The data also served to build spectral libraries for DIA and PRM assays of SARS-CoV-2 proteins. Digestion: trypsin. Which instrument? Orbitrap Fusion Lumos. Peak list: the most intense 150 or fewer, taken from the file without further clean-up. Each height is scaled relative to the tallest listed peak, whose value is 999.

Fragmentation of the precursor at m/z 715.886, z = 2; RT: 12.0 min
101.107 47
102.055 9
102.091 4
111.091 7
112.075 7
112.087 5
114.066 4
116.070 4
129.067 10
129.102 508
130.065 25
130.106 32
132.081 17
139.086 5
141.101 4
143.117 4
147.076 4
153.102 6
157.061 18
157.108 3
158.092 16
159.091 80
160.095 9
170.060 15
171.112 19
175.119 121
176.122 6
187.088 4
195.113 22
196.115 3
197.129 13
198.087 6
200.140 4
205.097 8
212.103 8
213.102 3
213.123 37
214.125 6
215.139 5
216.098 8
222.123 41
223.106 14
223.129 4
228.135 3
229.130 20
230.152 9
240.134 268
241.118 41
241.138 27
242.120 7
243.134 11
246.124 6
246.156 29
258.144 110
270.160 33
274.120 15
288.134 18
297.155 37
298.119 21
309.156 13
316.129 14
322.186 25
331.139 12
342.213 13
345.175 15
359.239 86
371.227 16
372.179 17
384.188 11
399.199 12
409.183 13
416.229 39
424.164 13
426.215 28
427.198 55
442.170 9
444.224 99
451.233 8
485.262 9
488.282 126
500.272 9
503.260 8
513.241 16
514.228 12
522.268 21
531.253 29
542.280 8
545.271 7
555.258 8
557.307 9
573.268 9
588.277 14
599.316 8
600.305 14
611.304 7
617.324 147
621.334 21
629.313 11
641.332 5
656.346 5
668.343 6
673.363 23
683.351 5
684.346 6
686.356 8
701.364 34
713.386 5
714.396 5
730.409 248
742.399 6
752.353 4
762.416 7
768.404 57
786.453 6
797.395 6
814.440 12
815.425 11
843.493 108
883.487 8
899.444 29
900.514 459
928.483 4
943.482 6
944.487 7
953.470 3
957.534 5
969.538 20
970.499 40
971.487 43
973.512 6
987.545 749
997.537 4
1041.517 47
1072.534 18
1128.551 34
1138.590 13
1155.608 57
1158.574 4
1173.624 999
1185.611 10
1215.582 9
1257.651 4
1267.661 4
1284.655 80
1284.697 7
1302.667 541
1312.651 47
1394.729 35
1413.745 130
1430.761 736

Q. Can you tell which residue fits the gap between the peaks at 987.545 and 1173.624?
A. Observed difference: 186.079. Matching residue: tryptophan (W). Residue mass: 186.079.

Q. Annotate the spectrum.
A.
101.11 → a1
102.06 → immonium E
112.09 → immonium R-17
143.12 → GL-28 internal
157.11 → y1-18
158.09 → y1-17
159.09 → immonium W
160.10 → immonium W iso1
171.11 → GL internal
175.12 → y1
176.12 → y1 iso1
215.14 → LE-28 internal
229.13 → y2-17
230.15 → a2
240.13 → b2-18
241.12 → b2-17
241.14 → b2-18 iso1
242.12 → b2-17 iso1
243.13 → LE internal
246.12 → WS-28 internal
246.16 → y2
258.14 → b2
274.12 → WS internal
288.13 → EW-28 internal
298.12 → EW-18 internal
316.13 → EW internal
331.14 → WSG internal
342.21 → y3-17
359.24 → y3
371.23 → SGLL internal
372.18 → LEE internal
416.23 → a3
426.22 → b3-18
427.20 → b3-17
444.22 → b3
485.26 → LLEE internal
488.28 → y4
503.26 → a4
513.24 → b4-18
514.23 → b4-17
531.25 → b4
588.28 → b5
599.32 → y5-18
617.32 → y5
673.36 → a6
683.35 → b6-18
701.36 → b6
713.39 → y6-17
730.41 → y6
786.45 → a7
814.44 → b7
843.49 → y7
883.49 → y8-17
900.51 → y8
943.48 → b8
944.49 → b8 iso1
969.54 → y9-18
987.55 → y9
1072.53 → b9
1155.61 → y10-18
1173.62 → y10
1185.61 → b10
1284.66 → y11-18
1302.67 → y11
1430.76 → prec

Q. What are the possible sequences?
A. KEWSGLLEELAR
Reliability: very strong

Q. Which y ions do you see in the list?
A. y1, y2, y3, y4, y5, y6, y7, y8, y9, y10 and y11.

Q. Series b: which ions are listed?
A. b2, b3, b4, b5, b6, b7, b8, b9 and b10.

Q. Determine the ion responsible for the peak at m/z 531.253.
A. mz=531.253; ion=b4; description=the first 4 residues (KEWS), charge 1+

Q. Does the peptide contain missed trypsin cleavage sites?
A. The missed-cleavage count is 1, with no cut after K1.